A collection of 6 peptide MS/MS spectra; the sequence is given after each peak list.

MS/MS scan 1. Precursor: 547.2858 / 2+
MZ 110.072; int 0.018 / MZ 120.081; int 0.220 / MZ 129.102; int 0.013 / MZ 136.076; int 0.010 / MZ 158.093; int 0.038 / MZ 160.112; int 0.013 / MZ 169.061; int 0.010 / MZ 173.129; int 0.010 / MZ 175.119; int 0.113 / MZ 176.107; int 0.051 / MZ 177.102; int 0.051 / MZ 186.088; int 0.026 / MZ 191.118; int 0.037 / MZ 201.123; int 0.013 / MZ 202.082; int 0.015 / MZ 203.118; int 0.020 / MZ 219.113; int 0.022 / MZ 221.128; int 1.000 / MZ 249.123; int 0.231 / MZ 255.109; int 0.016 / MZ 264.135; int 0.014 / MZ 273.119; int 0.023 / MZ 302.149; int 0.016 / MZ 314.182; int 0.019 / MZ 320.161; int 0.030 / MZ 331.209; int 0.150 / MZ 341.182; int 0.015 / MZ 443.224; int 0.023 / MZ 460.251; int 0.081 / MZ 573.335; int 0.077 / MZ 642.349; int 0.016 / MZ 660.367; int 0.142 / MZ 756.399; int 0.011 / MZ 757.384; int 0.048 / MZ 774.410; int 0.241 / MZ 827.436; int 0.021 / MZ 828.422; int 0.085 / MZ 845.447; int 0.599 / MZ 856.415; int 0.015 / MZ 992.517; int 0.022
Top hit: TFANSLEGVR (confident, 99%)
Fragment ions:
| m/z | ion |
|---|---|
| 120.081 | imm. F |
| 158.093 | y1-NH3 |
| 173.129 | internal SL-CO |
| 175.119 | y1 |
| 186.088 | internal AN |
| 191.118 | internal FA-CO |
| 201.123 | internal SL |
| 202.082 | internal NS |
| 219.113 | internal FA |
| 221.128 | a2 |
| 249.123 | b2 |
| 255.109 | internal ANS-H2O |
| 273.119 | internal ANS |
| 302.149 | b3-H2O |
| 314.182 | y3-NH3 |
| 320.161 | b3 |
| 331.209 | y3 |
| 443.224 | y4-NH3 |
| 460.251 | y4 |
| 573.335 | y5 |
| 660.367 | y6 |
| 756.399 | y7-H2O |
| 757.384 | y7-NH3 |
| 774.410 | y7 |
| 827.436 | y8-H2O |
| 828.422 | y8-NH3 |
| 845.447 | y8 |
| 992.517 | y9 |

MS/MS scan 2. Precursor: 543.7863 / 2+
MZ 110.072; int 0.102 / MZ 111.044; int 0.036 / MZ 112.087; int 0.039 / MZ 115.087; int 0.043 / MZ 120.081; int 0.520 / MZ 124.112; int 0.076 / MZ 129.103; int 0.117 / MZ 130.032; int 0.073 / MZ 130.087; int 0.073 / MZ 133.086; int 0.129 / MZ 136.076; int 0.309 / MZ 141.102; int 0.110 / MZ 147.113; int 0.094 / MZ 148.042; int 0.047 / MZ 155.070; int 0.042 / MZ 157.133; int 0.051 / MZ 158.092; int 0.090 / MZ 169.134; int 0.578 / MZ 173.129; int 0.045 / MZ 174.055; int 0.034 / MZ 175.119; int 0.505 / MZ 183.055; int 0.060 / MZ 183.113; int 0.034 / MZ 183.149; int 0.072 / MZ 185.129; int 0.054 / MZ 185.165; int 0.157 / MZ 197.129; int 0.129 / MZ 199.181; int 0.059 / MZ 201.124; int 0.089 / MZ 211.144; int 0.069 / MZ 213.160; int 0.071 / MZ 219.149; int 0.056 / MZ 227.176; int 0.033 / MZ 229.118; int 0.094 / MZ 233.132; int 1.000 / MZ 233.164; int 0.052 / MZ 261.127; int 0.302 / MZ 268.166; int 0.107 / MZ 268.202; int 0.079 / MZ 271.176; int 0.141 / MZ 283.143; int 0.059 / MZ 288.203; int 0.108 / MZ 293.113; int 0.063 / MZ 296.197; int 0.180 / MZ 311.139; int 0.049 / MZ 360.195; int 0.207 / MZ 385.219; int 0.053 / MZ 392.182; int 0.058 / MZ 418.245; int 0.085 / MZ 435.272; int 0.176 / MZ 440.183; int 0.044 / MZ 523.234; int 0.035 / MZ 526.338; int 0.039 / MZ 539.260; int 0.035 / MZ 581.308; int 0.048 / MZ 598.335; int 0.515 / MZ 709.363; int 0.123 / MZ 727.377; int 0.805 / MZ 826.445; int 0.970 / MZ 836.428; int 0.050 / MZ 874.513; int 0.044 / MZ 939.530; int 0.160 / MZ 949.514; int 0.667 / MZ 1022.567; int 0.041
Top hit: M(+15.99)LVEYFLR (confident, 99%)
Fragment ions:
| m/z | ion |
|---|---|
| 112.087 | imm. R-NH3 |
| 120.081 | imm. F |
| 136.076 | imm. Y |
| 158.092 | y1-NH3 |
| 175.119 | y1 |
| 185.165 | internal LV-CO |
| 197.129 | b2-CH4SO |
| 201.124 | internal VE-CO |
| 213.160 | internal LV |
| 229.118 | internal VE |
| 233.132 | a2 |
| 261.127 | b2 |
| 271.176 | y2-NH3 |
| 283.143 | internal YF-CO |
| 288.203 | y2 |
| 293.113 | internal EY |
| 296.197 | b3-CH4SO |
| 311.139 | internal YF |
| 360.195 | b3 |
| 392.182 | internal VEY |
| 418.245 | y3-NH3 |
| 435.272 | y3 |
| 440.183 | internal EYF |
| 581.308 | y4-NH3 |
| 598.335 | y4 |
| 709.363 | y5-H2O |
| 727.377 | y5 |
| 826.445 | y6 |
| 939.530 | y7 |

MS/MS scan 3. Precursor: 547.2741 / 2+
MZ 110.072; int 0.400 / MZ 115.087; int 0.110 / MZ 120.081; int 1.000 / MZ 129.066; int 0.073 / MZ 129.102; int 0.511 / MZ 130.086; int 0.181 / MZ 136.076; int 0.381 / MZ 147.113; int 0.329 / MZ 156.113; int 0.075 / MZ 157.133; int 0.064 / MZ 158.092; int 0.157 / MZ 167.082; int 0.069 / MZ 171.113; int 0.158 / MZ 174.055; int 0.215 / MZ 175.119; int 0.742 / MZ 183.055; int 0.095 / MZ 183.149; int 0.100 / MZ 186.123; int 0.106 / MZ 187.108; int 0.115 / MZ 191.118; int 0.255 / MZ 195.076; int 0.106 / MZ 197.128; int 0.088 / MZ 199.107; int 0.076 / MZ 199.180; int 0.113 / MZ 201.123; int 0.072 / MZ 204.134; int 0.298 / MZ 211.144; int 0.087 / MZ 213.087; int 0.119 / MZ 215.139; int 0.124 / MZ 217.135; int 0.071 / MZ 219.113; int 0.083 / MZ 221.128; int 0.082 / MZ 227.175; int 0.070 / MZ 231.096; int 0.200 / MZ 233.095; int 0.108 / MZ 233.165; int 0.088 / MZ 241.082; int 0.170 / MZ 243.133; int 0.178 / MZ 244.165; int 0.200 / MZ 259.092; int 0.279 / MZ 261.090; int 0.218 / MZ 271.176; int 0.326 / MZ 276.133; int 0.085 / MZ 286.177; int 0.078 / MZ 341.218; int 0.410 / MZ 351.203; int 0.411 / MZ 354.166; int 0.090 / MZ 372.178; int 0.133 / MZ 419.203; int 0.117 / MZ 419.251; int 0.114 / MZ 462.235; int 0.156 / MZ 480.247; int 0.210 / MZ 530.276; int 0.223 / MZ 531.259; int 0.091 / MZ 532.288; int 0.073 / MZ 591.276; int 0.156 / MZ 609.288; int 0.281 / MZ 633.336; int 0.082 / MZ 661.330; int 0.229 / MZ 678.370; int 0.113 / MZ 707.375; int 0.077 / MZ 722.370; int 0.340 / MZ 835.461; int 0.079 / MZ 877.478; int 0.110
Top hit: EEILEEFGK (confident, 99%)
Fragment ions:
| m/z | ion |
|---|---|
| 120.081 | imm. F |
| 129.102 | y1-H2O |
| 130.086 | y1-NH3 |
| 147.113 | y1 |
| 186.123 | y2-H2O |
| 187.108 | y2-NH3 |
| 204.134 | y2 |
| 231.096 | a2 |
| 241.082 | b2-H2O |
| 259.092 | b2 |
| 351.203 | y3 |
| 354.166 | b3-H2O |
| 372.178 | b3 |
| 462.235 | y4-H2O |
| 480.247 | y4 |
| 591.276 | y5-H2O |
| 609.288 | y5 |
| 722.370 | y6 |
| 835.461 | y7 |

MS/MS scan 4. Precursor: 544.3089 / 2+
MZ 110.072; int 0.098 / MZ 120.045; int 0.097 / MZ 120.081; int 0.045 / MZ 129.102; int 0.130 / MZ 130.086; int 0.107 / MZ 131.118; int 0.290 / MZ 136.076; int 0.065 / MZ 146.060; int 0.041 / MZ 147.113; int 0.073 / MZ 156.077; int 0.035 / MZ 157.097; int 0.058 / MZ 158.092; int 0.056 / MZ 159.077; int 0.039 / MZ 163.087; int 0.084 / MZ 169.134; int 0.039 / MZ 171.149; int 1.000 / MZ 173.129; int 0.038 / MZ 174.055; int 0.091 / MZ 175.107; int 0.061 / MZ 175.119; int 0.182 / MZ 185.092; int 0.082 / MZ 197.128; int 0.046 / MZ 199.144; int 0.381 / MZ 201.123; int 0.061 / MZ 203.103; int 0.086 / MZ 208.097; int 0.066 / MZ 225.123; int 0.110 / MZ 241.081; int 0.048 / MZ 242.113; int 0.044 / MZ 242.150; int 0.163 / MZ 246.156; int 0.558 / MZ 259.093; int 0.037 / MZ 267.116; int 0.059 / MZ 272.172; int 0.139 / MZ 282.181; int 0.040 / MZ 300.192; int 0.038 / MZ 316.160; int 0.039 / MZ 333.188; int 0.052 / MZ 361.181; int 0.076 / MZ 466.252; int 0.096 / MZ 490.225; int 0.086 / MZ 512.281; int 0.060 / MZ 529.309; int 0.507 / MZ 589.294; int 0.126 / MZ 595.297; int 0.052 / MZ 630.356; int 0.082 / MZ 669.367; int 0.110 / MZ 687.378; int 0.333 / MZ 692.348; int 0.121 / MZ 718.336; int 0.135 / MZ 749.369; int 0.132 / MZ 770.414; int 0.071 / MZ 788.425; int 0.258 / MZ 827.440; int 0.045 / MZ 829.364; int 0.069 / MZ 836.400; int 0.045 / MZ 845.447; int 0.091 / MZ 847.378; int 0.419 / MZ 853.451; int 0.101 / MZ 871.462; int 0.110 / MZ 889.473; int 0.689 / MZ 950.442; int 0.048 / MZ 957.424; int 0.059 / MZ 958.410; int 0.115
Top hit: VVTTGTPVTGR (confident, 99%)
Fragment ions:
| m/z | ion |
|---|---|
| 158.092 | y1-NH3 |
| 159.077 | internal TG |
| 169.134 | internal PV-CO |
| 171.149 | a2 |
| 173.129 | internal VT-CO |
| 175.107 | internal TT-CO |
| 175.119 | y1 |
| 185.092 | internal TT-H2O |
| 197.128 | internal PV |
| 199.144 | b2 |
| 201.123 | internal VT |
| 203.103 | internal TT |
| 282.181 | b3-H2O |
| 300.192 | b3 |
| 316.160 | y3-NH3 |
| 333.188 | y3 |
| 512.281 | y5-NH3 |
| 529.309 | y5 |
| 630.356 | y6 |
| 669.367 | y7-H2O |
| 687.378 | y7 |
| 770.414 | y8-H2O |
| 788.425 | y8 |
| 871.462 | y9-H2O |
| 889.473 | y9 |

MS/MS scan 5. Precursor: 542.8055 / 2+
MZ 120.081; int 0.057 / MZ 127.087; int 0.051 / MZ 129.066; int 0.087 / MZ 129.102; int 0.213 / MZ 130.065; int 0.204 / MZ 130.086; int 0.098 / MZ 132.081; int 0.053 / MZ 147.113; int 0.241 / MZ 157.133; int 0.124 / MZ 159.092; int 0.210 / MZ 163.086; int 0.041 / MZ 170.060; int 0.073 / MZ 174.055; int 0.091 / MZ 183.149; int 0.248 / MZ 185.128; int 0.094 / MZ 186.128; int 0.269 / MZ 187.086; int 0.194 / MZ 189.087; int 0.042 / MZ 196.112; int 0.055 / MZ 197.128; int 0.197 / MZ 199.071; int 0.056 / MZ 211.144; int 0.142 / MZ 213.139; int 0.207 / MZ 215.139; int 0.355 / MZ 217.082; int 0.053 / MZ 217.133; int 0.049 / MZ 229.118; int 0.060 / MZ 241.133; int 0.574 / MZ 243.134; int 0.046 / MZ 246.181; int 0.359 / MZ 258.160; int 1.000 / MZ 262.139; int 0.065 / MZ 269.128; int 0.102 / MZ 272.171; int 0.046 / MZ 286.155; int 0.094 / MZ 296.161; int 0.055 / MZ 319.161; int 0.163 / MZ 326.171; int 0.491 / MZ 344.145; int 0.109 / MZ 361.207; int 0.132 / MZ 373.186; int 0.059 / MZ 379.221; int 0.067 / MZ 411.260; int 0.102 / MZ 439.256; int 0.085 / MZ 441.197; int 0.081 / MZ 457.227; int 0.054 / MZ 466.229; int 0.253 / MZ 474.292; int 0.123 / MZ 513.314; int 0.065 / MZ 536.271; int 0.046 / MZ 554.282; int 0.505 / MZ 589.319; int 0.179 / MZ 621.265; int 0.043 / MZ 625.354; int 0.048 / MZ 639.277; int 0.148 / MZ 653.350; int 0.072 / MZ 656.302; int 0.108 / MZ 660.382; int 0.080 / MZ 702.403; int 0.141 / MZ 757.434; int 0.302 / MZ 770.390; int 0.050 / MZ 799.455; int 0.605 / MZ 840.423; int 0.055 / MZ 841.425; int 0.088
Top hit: WVPLDIDVK (confident, 99%)
Fragment ions:
| m/z | ion |
|---|---|
| 129.102 | y1-H2O |
| 130.086 | y1-NH3 |
| 147.113 | y1 |
| 159.092 | imm. W |
| 246.181 | y2 |
| 258.160 | a2 |
| 286.155 | b2 |
| 326.171 | internal PLD |
| 344.145 | internal DID |
| 361.207 | y3 |
| 439.256 | internal PLDI |
| 457.227 | internal LDID |
| 474.292 | y4 |
| 554.282 | internal PLDID |
| 589.319 | y5 |
| 653.350 | internal PLDIDV |
| 702.403 | y6 |
| 799.455 | y7 |

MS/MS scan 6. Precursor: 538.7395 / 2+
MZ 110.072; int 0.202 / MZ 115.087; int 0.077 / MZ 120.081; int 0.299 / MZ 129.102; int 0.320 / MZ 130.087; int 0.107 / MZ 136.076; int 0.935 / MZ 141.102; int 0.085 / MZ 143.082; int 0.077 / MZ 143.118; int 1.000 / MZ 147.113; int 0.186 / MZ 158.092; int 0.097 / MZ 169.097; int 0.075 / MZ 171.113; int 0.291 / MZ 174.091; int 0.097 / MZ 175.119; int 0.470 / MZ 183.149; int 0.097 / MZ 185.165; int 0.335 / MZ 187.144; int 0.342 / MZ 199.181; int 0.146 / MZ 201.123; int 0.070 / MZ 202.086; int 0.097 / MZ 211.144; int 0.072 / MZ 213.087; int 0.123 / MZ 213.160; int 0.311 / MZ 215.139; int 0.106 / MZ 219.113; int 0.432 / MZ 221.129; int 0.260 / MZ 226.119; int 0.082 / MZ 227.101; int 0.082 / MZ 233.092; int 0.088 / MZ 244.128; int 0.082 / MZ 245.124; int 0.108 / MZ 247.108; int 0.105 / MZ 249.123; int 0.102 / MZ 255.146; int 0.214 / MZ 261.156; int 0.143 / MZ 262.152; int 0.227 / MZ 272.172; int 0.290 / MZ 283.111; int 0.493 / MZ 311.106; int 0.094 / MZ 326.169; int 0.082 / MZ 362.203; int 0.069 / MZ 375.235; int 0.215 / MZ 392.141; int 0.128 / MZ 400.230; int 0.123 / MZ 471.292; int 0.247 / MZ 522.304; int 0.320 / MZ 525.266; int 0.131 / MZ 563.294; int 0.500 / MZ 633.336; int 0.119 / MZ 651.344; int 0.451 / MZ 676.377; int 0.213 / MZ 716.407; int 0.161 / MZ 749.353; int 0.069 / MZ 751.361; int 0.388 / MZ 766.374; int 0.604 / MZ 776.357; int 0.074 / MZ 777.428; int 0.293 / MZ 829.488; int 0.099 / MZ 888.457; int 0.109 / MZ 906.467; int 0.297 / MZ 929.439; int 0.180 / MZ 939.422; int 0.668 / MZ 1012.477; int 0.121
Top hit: M(+15.99)YDEFLSR (confident, 99%)
Fragment ions:
| m/z | ion |
|---|---|
| 120.081 | imm. F |
| 136.076 | imm. Y |
| 158.092 | y1-NH3 |
| 175.119 | y1 |
| 245.124 | y2-NH3 |
| 247.108 | b2-CH4SO |
| 262.152 | y2 |
| 283.111 | a2 |
| 311.106 | b2 |
| 375.235 | y3 |
| 522.304 | y4 |
| 633.336 | y5-H2O |
| 651.344 | y5 |
| 749.353 | y6-NH3 |
| 766.374 | y6 |
| 929.439 | y7 |

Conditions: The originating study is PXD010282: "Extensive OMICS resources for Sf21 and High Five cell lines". Species listed for the study: Spodoptera frugiperda and Trichoplusia ni. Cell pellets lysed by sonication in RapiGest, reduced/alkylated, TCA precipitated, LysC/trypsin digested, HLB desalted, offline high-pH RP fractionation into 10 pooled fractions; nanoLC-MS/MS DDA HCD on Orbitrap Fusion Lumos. The sample: strain: Sf21; material: cells; extract: tryptic peptides, high pH reversed-phase prefractionated; method: MaxQuant Andromeda peak list, HCD FTMS. The digestion used trypsin. Peaks come from MaxQuant's processed lists, in which most multiply charged fragments are given as 1+.